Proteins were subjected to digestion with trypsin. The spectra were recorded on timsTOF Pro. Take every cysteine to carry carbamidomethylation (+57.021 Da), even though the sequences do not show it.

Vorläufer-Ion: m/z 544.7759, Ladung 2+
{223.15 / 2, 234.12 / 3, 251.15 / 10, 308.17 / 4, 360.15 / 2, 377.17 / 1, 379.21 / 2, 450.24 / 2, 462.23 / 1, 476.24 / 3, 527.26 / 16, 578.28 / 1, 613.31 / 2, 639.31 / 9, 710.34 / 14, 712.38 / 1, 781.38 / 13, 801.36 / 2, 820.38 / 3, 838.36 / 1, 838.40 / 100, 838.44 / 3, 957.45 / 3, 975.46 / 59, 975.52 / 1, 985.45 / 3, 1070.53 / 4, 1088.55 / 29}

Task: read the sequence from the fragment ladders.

The precursor sits at m/z 544.7759 with charge 2+, so the neutral mass is 1087.537 Da.

The y-ion series, read from the C-terminus, with a start of 19.018 (water plus a proton):
y? 377.17: +358.15 = an unread stretch
y? 476.24: +99.07 = V
y? 639.31: +163.07 = Y
y? 710.34: +71.03 = A
y? 781.38: +71.04 = A
y? 838.40: +57.02 = G
y? 975.46: +137.06 = H
Gap from the last y ion to MH+: 113.08 = L/I

b series, N-terminal residue first, counted from a proton (1.007):
b2 251.15: +250.14 = a gap that may be H + L/I (this step gives no order)
b3 308.17: +57.02 = G
b4 379.21: +71.04 = A
b5 450.24: +71.03 = A
b6 613.31: +163.07 = Y
b7 712.38: +99.07 = V
Spacing between the final b ion and MH+ minus water: 358.15 = an unread stretch

Partial sequence: LHGAAYV[358.15]. I and L are not distinguished.

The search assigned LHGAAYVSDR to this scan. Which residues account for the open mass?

358.15: SDR, 358.160 by calculation
The peptide's calculated mass is 1087.541 Da.

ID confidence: 99%
Marked peaks: 838.40 y8; 975.46 y9; 1088.55 parent; 710.34 y6; 781.38 y7; 251.15 b2; 639.31 y5; 308.17 b3; 476.24 y4; 820.38 y8-H2O; 957.45 y9-H2O; 450.24 b5; 223.15 a2; 613.31 b6; 360.15 y3-NH3; 379.21 b4; 377.17 y3; 712.38 b7